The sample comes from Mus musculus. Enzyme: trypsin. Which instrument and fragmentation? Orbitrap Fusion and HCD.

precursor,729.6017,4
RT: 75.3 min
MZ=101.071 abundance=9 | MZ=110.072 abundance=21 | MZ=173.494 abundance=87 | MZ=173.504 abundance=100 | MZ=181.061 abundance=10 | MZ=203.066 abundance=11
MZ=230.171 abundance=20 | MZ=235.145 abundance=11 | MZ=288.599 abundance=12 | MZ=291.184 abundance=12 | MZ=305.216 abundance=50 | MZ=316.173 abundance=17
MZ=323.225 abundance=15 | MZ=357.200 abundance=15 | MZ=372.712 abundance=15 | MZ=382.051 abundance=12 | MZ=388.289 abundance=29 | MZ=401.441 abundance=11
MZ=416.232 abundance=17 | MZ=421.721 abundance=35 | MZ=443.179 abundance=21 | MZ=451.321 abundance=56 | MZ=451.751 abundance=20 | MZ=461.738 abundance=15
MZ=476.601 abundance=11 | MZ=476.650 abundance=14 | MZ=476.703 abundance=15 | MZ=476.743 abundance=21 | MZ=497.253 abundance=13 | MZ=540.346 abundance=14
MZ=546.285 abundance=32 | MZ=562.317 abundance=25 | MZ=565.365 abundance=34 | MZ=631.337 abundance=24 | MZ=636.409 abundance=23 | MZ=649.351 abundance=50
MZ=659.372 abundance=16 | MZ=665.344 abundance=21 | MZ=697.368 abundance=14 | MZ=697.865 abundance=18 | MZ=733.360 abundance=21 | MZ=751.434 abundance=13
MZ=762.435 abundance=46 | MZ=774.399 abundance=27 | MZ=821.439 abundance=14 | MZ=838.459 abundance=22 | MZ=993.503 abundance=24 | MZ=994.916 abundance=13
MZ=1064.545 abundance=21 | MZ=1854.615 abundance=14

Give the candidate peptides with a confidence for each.
1) (tmtpro)-EQSIC(cam)AAEEQPTEDGQSDANK(tmtpro)	0.99

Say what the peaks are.
101.071 Q immonium
305.216 whole tag
443.179 internal PTED
451.321 y1+
562.317 b2+
565.365 y2+
631.337 b3-H2O+
636.409 y3+
649.351 b3+
733.360 y11++
751.434 y4+
762.435 b4+
821.439 y5-NH3+
838.459 y5+
993.503 b6+
1064.545 b7+

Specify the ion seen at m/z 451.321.
At m/z 451.321 the ion is y1+, which denotes the last residue (K), charge 1+.

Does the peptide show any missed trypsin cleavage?
It has none.